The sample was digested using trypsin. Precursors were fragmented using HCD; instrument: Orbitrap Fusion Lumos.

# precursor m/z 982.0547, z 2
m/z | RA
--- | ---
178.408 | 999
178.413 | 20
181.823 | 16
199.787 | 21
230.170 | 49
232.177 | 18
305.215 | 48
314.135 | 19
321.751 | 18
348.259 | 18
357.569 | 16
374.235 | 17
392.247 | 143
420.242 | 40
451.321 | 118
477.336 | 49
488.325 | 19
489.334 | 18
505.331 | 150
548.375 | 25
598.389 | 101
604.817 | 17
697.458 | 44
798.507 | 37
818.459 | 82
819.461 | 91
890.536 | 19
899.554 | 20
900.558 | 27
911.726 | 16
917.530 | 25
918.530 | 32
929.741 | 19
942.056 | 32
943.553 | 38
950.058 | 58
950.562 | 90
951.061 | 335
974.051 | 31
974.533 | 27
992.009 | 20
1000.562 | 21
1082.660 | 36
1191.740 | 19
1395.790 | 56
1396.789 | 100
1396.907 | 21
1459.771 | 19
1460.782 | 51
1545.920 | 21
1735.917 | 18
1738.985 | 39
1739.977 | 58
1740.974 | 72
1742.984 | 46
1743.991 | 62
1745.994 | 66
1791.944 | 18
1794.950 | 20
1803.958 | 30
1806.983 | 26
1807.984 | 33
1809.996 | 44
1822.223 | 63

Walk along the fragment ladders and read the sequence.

Precursor m/z 982.0547 at 2+ works out to 1962.095 Da neutral mass.

From the C-terminus, the y series, with water plus one proton (19.018) as its origin:
y1 451.321: +432.303 = K(+304.21)
y2 598.389: +147.068 = F
y3 697.458: +99.069 = V
y4 798.507: +101.049 = T
y5 899.554: +101.047 = T
Difference between MH+ and the last y ion: 1063.55 = a gap of unknown composition

Series: b; read from: N-terminus; start: a proton (1.007):
b1 392.247: +391.240 = S with the terminal +304.21
b2 505.331: +113.084 = L/I
b(n) 818.459: +313.128 = a gap of unknown composition
b(n) 917.530: +99.071 = V

From b 917.530, y 899.554 and the neutral mass: 147.03 = M(+15.99)

So far the sequence reads (+304.21)-SL{313.128}VM(+15.99)TTVFK(+304.21), with masses in place of the unread parts. L = Leu or Ile.

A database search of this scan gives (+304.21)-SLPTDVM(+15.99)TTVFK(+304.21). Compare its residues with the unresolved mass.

PTD weighs 313.127, for the gap of 313.128.
Whole peptide: calculated 1962.099 Da, measured 1962.095.

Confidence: very strong
Explained peaks: 451.321 (y1), 598.389 (y2), 697.458 (y3), 798.507 (y4), 899.554 (y5), 392.247 (b1), 505.331 (b2), 818.459 (b5), 917.530 (b6), 1000.562 (b7-CH4SO), 477.336 (a2), 950.058 (precursor-CH4SO^2), 305.215 (whole tag), 950.562 (precursor-CH4SO^2 M+1)